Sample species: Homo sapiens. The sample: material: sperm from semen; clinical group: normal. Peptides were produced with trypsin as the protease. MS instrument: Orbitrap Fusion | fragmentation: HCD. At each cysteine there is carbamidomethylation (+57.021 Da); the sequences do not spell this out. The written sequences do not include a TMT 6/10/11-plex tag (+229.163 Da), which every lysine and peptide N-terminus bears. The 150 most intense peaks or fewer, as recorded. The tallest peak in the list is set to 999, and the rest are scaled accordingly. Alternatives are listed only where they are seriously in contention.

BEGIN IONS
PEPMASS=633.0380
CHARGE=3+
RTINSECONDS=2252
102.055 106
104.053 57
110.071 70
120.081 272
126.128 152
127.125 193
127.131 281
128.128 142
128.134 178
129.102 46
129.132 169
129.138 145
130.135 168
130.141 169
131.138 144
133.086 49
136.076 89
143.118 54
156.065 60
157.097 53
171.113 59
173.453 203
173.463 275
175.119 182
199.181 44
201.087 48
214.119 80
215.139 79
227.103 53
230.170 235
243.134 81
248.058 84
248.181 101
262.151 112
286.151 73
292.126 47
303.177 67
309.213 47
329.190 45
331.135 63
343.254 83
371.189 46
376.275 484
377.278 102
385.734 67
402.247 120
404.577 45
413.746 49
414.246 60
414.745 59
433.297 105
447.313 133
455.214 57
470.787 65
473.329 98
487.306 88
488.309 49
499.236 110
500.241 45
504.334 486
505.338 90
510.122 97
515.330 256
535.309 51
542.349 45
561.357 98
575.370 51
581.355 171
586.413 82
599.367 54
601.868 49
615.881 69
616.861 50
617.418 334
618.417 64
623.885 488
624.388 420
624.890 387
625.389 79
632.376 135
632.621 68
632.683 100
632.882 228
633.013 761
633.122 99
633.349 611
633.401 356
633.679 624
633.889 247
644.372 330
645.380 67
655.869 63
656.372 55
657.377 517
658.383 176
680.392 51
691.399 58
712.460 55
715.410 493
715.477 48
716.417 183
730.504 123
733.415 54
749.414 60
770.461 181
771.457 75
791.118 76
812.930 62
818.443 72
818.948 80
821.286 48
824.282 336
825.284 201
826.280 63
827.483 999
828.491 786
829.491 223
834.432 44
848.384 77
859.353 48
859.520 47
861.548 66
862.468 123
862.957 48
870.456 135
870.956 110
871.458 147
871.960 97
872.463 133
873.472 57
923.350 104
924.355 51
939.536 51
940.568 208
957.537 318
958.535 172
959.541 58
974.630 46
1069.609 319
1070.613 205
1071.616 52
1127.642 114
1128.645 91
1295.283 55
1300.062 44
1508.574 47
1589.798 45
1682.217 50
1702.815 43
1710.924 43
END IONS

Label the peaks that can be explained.
y1 at 175.119, y2 at 303.177, y3 at 402.247, y4 at 515.330, y5 at 644.372, y6 at 715.410, y8 at 957.537, y10 at 1127.642, b1 at 343.254, b3 at 542.349, b4 at 657.377, b5 at 770.461, b6 at 827.483, b7 at 940.568, b8 at 1069.609, y2-17 at 286.151, imm(E) at 102.055, tag ion at 230.170, reporter at 126.128, reporter at 127.125, reporter at 127.131, reporter at 128.128, reporter at 128.134, reporter at 129.132, reporter at 129.138, reporter at 130.135, reporter at 130.141, reporter at 131.138, y5 iso1 at 645.380, b4 iso1 at 658.383, y6 iso1 at 716.417, b6 iso1 at 828.491, b6 iso2 at 829.491, y8 iso1 at 958.535, y8 iso2 at 959.541, b8 iso1 at 1070.613, b8 iso2 at 1071.616, y10 iso1 at 1128.645

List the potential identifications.
IAQDLGLELAELVQR
Match probability: 99%

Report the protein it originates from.
Protocadherin alpha-10 (PCDHA10, Q9Y5I2), residues 47 to 61 (other genes whose proteins hold it: 1).

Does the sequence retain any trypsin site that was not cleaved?
None present.